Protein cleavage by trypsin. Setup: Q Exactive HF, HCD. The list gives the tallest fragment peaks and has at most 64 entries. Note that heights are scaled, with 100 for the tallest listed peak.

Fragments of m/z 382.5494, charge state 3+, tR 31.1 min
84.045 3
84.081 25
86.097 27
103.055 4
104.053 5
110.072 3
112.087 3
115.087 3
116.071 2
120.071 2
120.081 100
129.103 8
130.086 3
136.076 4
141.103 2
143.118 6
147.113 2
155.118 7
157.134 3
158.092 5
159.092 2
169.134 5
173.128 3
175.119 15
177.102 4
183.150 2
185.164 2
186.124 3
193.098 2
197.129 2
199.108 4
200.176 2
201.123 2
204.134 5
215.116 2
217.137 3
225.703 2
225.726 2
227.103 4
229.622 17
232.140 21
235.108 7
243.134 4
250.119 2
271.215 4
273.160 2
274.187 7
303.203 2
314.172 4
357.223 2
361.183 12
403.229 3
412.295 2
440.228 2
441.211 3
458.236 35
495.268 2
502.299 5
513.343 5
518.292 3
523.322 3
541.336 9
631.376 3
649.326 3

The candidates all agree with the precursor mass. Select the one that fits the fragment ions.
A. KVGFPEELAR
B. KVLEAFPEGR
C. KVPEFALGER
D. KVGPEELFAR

B, namely KVLEAFPEGR. Matched ions (b and y): 1 for A, 6 for B, 3 for C and 1 for D.

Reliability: very strong, 99%
What each peak is: y1 = 175.119; y2 = 232.140; y3 = 361.183; y4 = 458.236; y4++ = 229.622; b5 = 541.336; y1-NH3 = 158.092; y2-NH3 = 215.116; y4-H2O = 440.228; y4-NH3 = 441.211; b5-H2O = 523.322; a2 = 200.176; a5 = 513.343; internal PE-CO = 199.108; internal PE = 227.103; internal LE = 243.134; internal LEA = 314.172; E-H2O immonium = 84.045; K-NH3 immonium = 84.081; L/I immonium = 86.097; R-NH3 immonium = 112.087; F immonium = 120.081